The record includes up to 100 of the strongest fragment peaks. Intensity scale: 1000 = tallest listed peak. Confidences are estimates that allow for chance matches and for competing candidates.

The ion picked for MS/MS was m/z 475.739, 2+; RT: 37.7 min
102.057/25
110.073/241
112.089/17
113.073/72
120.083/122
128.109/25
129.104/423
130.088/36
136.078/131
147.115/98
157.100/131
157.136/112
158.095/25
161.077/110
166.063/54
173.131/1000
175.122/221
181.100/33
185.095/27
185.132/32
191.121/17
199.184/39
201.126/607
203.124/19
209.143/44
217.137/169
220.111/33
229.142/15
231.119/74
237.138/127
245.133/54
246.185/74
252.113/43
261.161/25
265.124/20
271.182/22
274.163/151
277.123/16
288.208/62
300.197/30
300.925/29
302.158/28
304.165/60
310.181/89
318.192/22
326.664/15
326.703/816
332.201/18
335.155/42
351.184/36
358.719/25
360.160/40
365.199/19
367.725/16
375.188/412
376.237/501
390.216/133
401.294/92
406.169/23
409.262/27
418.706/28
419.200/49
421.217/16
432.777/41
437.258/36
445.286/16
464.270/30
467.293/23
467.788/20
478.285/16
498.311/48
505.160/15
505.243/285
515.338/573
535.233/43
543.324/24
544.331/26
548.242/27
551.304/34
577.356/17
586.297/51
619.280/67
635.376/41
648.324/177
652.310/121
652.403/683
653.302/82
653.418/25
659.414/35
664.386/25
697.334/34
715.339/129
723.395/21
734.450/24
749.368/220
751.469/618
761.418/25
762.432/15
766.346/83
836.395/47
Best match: ALFAEDER (90%)
Formula: C41H63N11O15; Explained intensity: 8%; Backbone bonds with an ion: 6 of 7; Protein match: Energy-coupling factor transporter ATP-binding protein EcfA2 (ecfAB, A0A1D2KUS5); Location: 232-239; Neutral mass: 949.463 Da; Order not fixed by the main ion series: A1-L2
Fragment ions: 175.122 -> y1 | 120.083 -> imm(F) | 157.136 -> a2 | 766.346 -> y6 | 619.280 -> y5 | 304.165 -> y2 | 419.200 -> y3 | 185.132 -> b2 | 548.242 -> y4 | 158.095 -> y1-NH3 | 102.057 -> imm(E) | 332.201 -> b3 | 112.089 -> imm(R-NH3)
Probable co-eluting peptide: SIVHNILR (2+, m/z 476.30): 201.126 -> b2 | 288.208 -> y2 | 300.197 -> b3 | 401.294 -> y3 | 437.258 -> b4 | 515.338 -> y4 | 551.304 -> b5 | 652.403 -> y5 | 664.386 -> b6 | 751.469 -> y6

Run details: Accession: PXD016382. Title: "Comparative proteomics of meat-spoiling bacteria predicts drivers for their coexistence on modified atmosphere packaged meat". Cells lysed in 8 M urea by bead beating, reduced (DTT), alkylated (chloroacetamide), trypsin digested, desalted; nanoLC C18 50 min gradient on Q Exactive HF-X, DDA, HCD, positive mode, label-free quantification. Sample conditions: material: bacterial cells; medium: meat simulation medium; time: exponential growth phase. The sample was digested using trypsin. The peptide ions were fragmented by HCD; the mass spectrometer was Q Exactive HF-X.